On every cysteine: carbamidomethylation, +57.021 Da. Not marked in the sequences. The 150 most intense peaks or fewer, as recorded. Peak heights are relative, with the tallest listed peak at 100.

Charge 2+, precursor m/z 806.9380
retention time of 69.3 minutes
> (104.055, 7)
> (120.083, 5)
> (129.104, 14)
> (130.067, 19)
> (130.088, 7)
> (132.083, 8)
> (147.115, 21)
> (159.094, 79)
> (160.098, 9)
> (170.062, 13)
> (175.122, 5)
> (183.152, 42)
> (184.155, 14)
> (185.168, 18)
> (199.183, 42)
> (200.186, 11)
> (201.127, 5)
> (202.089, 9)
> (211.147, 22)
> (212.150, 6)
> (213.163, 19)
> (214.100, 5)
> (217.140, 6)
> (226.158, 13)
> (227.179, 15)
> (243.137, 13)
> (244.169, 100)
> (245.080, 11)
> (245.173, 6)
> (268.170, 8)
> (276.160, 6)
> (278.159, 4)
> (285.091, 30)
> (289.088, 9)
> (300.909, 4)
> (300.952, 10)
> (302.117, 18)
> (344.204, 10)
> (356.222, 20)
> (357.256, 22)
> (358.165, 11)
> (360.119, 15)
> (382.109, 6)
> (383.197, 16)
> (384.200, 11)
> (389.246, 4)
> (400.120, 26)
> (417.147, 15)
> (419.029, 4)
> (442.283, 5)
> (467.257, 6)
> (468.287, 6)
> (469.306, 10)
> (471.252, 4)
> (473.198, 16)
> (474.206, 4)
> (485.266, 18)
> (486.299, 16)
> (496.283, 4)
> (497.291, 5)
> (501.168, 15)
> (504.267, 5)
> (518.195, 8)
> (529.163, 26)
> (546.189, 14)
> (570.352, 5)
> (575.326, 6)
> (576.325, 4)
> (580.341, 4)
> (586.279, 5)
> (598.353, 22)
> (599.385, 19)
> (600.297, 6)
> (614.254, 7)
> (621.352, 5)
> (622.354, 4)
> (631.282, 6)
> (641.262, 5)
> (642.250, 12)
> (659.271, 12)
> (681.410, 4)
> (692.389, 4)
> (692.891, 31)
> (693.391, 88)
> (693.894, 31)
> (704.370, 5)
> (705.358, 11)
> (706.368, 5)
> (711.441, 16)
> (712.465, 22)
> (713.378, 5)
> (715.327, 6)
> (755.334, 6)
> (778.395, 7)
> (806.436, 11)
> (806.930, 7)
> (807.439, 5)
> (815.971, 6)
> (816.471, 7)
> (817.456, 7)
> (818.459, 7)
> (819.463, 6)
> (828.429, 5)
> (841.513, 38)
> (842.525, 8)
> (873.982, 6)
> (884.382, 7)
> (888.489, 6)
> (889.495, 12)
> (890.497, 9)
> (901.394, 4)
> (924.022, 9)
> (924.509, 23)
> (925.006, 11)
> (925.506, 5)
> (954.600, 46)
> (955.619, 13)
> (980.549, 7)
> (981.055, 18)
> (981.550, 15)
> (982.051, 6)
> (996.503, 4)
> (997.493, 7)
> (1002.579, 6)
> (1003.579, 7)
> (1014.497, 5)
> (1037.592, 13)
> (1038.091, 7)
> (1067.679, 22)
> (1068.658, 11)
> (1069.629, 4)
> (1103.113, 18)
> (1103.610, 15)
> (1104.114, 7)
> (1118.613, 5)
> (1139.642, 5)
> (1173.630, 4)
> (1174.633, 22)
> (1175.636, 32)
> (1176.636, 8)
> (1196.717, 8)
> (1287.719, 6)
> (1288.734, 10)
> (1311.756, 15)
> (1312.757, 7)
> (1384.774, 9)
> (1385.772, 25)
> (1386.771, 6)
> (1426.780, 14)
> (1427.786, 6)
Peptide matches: {"WDDELLELLEIPK": "almost certain, 99%"}
Modifications: none
Elemental formula: C75H117N15O24
Calculated mass: 1611.8396 Da
Mass error: +13.5 ppm
Explained intensity: 33%
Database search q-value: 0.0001
Protein: Glycerol kinase (glpK, A0AAW8RBP6)
Protein positions: 199-211
Taxon: Carnobacterium divergens
Assignments: y1 +K 147.115, y2 +P 244.169, y3 +I 357.256, y4 +E 486.299, y5 +L 599.385, y6 +L 712.465, y7 +E 841.513, y8 +L 954.600, y9 +L 1067.679, y10 +E 1196.717, y11 +D 1311.756, y12 +D 1426.780, b2 +WD 302.117, b3 +D 417.147, b4 +E 546.189, b5 +L 659.271, b7 +LE 901.394, b8 +L 1014.497, y1-H2O 129.104, y1-NH3 130.088, y2-H2O 226.158, y4-H2O 468.287, b5-H2O 641.262, a4 518.195, a5 631.282, internal ELL 356.222, internal DEL 358.165, internal LLEL 469.306, internal DELL 471.252, internal ELLE 485.266, W immonium 159.094, W immonium isotope 160.098, y2 isotope 245.173, y11 isotope 1312.757, y12 isotope 1427.786

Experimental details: Sample conditions: material: bacterial cells; medium: meat simulation medium; time: exponential growth phase. The digest was prepared with trypsin. Mass spectrometer Q Exactive HF-X, fragmentation HCD.